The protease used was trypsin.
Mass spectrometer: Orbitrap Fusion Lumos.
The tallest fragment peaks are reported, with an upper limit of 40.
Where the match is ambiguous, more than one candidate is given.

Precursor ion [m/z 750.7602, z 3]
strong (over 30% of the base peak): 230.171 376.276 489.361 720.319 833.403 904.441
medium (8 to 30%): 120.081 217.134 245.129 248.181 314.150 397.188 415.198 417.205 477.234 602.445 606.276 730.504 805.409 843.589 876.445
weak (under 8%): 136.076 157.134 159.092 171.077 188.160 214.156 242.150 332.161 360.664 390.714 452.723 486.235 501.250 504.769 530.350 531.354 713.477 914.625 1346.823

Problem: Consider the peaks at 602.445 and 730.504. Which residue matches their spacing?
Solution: Observed 128.059, residue mass 128.059, matched to glutamine (Q).

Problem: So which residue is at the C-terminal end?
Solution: K, that is, lysine.

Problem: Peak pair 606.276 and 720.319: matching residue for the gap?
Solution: The residue matching the gap of 114.043 is asparagine (N), residue mass 114.043.

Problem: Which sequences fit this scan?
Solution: {"(tmt)-SC(cam)ENLAPFSTALQLLK(tmt)": "firm, 99%"}

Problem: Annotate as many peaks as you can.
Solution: 120.081 -> F immonium, 214.156 -> LQ-CO internal, 217.134 -> PF-CO internal, 230.171 -> intact tag, 242.150 -> LQ internal, 245.129 -> PF internal, 314.150 -> PFS-H2O internal, 332.161 -> PFS internal, 376.276 -> y1, 477.234 -> b2, 489.361 -> y2, 602.445 -> y3, 606.276 -> b3, 713.477 -> y4-NH3, 720.319 -> b4, 730.504 -> y4, 805.409 -> a5, 833.403 -> b5, 843.589 -> y5, 876.445 -> a6, 904.441 -> b6, 914.625 -> y6, 1346.823 -> y10

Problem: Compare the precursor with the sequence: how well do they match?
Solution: Error in ppm: +4.1 (calculated m/z 750.7571).

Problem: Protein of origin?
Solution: Aminoacyl tRNA synthase complex-interacting multifunctional protein 2 (Aimp2, Q8R010), residues 305 to 320.

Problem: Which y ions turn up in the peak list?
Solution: y1, y2, y3, y4, y5, y6 and y10.